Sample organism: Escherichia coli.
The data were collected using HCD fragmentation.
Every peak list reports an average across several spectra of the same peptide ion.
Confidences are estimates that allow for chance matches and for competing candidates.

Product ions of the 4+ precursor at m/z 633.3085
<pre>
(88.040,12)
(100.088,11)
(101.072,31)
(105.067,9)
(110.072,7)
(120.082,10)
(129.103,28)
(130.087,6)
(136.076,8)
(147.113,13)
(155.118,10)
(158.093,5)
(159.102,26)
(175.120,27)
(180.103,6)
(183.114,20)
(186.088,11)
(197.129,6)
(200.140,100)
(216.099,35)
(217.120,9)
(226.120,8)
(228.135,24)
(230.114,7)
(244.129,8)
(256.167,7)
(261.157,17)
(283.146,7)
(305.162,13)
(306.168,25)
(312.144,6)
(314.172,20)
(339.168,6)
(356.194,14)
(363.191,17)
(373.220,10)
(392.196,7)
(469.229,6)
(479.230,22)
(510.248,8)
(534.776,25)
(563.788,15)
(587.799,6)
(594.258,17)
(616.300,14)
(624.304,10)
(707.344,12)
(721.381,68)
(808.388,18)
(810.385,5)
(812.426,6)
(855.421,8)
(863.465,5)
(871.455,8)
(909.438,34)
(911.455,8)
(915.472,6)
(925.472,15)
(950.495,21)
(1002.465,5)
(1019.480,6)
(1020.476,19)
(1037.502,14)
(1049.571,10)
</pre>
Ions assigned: 147.113 is y1 +K; 261.157 is y2 +N; 392.196 is y3 +M; 479.230 is y4 +S; 594.258 is y5 +D; 707.344 is y6 +L; 808.388 is y7 +T; 909.438 is y8 +T; 1037.502 is y9 +Q; 129.103 is y1-H2O; 130.087 is y1-NH3; 244.129 is y2-NH3; 1019.480 is y9-H2O; 1020.476 is y9-NH3; 510.248 is y9-H2O^2; 624.304 is b11-H2O^2; 88.040 is immonium D; 101.072 is immonium Q
Ranking:
  STLSESQRTM(+15.99)KN(+0.98)LQTTLDSMNK	90%
Molecular formula: C101H176N30O41S2
Calculated monoisotopic mass: 2529.2051 Da
Intensity explained: 29%
Protein match: Intermembrane transport protein PqiB (pqiB, P43671)
Residues whose order the peaks leave open: S1-L13